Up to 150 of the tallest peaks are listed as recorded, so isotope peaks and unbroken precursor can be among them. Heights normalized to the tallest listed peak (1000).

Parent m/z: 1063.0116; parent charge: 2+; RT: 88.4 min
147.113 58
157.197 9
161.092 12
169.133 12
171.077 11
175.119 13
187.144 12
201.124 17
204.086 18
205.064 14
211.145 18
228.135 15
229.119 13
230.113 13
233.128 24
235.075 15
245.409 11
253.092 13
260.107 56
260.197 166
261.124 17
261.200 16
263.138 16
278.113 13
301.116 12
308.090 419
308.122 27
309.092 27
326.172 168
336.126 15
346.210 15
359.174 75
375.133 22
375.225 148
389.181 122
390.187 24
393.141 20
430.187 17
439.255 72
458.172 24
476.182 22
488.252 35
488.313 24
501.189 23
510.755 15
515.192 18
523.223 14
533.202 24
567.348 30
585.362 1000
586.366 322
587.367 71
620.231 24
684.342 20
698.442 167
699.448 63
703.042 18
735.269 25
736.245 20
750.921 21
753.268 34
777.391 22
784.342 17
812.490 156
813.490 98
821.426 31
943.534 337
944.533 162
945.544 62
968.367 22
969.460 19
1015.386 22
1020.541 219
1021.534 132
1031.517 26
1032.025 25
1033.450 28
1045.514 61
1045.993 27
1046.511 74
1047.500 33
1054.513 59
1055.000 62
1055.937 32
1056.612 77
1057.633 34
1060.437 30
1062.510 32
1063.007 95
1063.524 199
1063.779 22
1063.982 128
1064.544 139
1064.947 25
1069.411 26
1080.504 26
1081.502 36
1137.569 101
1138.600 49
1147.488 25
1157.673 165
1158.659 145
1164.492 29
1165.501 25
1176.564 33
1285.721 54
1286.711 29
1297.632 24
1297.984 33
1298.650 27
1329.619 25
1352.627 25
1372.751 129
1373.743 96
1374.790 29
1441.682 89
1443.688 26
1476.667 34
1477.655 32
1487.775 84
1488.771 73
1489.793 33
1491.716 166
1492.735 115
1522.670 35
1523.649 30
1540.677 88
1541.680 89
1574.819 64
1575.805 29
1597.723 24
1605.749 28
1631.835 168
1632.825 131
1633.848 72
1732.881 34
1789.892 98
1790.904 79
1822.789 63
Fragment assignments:
| m/z | ion |
|---|---|
| 147.11 | y1 |
| 161.09 | a2 |
| 171.08 | b2-H2O |
| 201.12 | internal-ID-CO |
| 205.06 | internal-M(+15.99)G |
| 211.15 | internal-LP |
| 228.14 | internal-NL |
| 229.12 | internal-ID |
| 230.11 | internal-QT |
| 235.08 | internal-SM(+15.99) |
| 260.20 | y2 |
| 261.20 | y2 isotope |
| 308.12 | a3 |
| 326.17 | internal-PID |
| 336.13 | b3 |
| 359.17 | internal-IMN |
| 375.13 | b4-H2O |
| 375.23 | y3 |
| 393.14 | b4 |
| 439.26 | internal-LPID |
| 476.18 | b5-H2O |
| 488.31 | y4 |
| 533.20 | b6-H2O |
| 567.35 | y5-H2O |
| 585.36 | y5 |
| 586.37 | y5 isotope |
| 587.37 | y5 2nd isotope |
| 620.23 | b7-H2O |
| 698.44 | y6 |
| 699.45 | y6 isotope |
| 735.27 | b8-H2O |
| 753.27 | b8 |
| 812.49 | y7 |
| 813.49 | y7 isotope |
| 943.53 | y8 |
| 944.53 | y8 isotope |
| 945.54 | y8 2nd isotope |
| 968.37 | b10 |
| 1054.51 | p-NH3++ |
| 1056.61 | y9 |
| 1063.01 | p++ |
| 1069.41 | b11 |
| 1157.67 | y10 |
| 1164.49 | b12-H2O |
| 1165.50 | b12-H2O isotope |
| 1285.72 | y11 |
| 1372.75 | y12 |
| 1373.74 | y12 isotope |
| 1476.67 | b15-CH4SO |
| 1487.78 | y13 |
| 1488.77 | y13 isotope |
| 1522.67 | b15-H2O |
| 1523.65 | b15-NH3 |
| 1540.68 | b15 |
| 1541.68 | b15 isotope |
| 1574.82 | y14 |
| 1631.84 | y15 |
| 1632.83 | y15 isotope |
| 1732.88 | y16 |
| 1789.89 | y17 |
| 1790.90 | y17 isotope |
Candidate: TSM(+15.99)GTGSDSQTIMNLPIDLK
Est. probability: 0.99
Modifications: oxidation on M3
Matched intensity: 58%
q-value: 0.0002
Order not shown by the fragments: T1-M3

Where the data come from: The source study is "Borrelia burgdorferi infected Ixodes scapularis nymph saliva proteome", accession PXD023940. Sample conditions: organism: Ixodes scapularis; material: saliva. enzyme=trypsin. The instrument was Q Exactive.